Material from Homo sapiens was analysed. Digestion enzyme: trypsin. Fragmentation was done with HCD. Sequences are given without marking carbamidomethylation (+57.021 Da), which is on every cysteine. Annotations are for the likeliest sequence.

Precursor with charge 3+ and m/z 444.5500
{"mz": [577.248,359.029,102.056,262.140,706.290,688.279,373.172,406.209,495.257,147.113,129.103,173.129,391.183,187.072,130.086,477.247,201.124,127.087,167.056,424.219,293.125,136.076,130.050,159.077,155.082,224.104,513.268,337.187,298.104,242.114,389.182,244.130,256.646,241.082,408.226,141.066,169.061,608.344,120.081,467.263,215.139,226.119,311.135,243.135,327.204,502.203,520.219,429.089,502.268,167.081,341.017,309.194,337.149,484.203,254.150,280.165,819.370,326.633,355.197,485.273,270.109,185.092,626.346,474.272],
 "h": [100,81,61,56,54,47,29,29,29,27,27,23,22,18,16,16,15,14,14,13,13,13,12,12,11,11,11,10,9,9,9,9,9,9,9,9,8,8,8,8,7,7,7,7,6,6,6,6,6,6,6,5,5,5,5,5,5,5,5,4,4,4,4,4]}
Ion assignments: 147.113 -> y1 | 262.140 -> y2 | 391.183 -> y3 | 577.248 -> y5 | 706.290 -> y6 | 819.370 -> y7 | 155.082 -> b2 | 242.114 -> b3 | 355.197 -> b4 | 513.268 -> b6 | 626.346 -> b7 | 129.103 -> y1-H2O | 130.086 -> y1-NH3 | 244.130 -> y2-H2O | 373.172 -> y3-H2O | 688.279 -> y6-H2O | 224.104 -> b3-H2O | 337.187 -> b4-H2O | 408.226 -> b5-H2O | 495.257 -> b6-H2O | 608.344 -> b7-H2O | 127.087 -> a2 | 327.204 -> a4 | 485.273 -> a6 | 141.066 -> internal AS-H2O | 159.077 -> internal AS | 167.081 -> internal PS-H2O | 169.061 -> internal EG-H2O | 173.129 -> internal SL-CO | 185.092 -> internal PS | 187.072 -> internal EG | 201.124 -> internal SL | 215.139 -> internal LE-CO | 243.135 -> internal LE | 102.056 -> imm E
Shortlist:
* GPSLASLEGEEDK (confidence 99%)
Mods: none
Precursor error: +2.2 ppm
Protein match: A-kinase anchor protein 1, mitochondrial (AKAP1, Q92667)
Protein's organism: Homo sapiens
Measured neutral mass: 1330.628 Da
Residues the ladder does not order: G1-P2, A5-S6, G9-E10